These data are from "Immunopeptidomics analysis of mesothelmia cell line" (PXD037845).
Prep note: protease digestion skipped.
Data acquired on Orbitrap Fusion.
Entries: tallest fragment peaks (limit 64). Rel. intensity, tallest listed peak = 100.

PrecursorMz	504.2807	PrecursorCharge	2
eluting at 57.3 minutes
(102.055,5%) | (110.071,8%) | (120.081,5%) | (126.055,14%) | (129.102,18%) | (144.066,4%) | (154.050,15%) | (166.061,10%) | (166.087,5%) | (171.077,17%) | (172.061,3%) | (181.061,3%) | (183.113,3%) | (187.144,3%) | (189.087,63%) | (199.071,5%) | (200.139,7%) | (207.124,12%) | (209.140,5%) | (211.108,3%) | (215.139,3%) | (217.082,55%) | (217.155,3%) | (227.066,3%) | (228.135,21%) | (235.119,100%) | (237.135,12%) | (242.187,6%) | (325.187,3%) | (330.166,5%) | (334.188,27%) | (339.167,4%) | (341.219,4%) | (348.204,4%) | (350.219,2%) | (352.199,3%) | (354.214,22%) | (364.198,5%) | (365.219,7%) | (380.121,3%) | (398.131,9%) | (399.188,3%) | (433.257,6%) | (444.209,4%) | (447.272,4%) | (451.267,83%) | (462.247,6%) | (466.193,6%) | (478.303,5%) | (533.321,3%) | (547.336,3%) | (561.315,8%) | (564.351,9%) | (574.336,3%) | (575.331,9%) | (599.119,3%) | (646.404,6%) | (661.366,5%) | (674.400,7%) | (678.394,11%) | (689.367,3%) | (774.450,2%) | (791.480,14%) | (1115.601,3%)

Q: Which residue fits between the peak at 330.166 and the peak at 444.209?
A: Delta = 114.043; match: asparagine (N) (residue mass 114.043).

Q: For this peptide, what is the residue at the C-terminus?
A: V, valine.

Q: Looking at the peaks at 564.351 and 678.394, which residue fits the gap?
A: The observed gap, 114.043, agrees with the residue mass of asparagine (N), 114.043.

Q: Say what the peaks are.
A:
102.055,immonium E
110.071,immonium H
189.087,a2
199.071,b2-18
200.139,int(LN-28)
207.124,int(PH-28)
209.140,int(HV-28)
217.082,b2
217.155,y2
228.135,int(LN)
235.119,int(PH)
237.135,int(HV)
325.187,int(NIP)
330.166,b3
334.188,int(PHV)
341.219,int(LNI)
348.204,int(IPH)
354.214,y3
433.257,y4-18
444.209,b4
447.272,int(IPHV)
451.267,y4
462.247,int(NIPH)
564.351,y5
661.366,y6-17
678.394,y6
774.450,y7-17
791.480,y7

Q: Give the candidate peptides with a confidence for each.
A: SELNIPHVV, very high

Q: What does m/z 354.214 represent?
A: The peak at m/z 354.214 is y3: the last 3 residues (HVV), charge 1+.

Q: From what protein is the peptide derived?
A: Calmodulin-regulated spectrin-associated protein 2 (CAMSAP2, Q08AD1), residues 728 to 736.

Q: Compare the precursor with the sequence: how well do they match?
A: The deviation from the calculated m/z of 504.2796 is +2.1 ppm.

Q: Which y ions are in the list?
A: y2, y3, y4, y5, y6 and y7.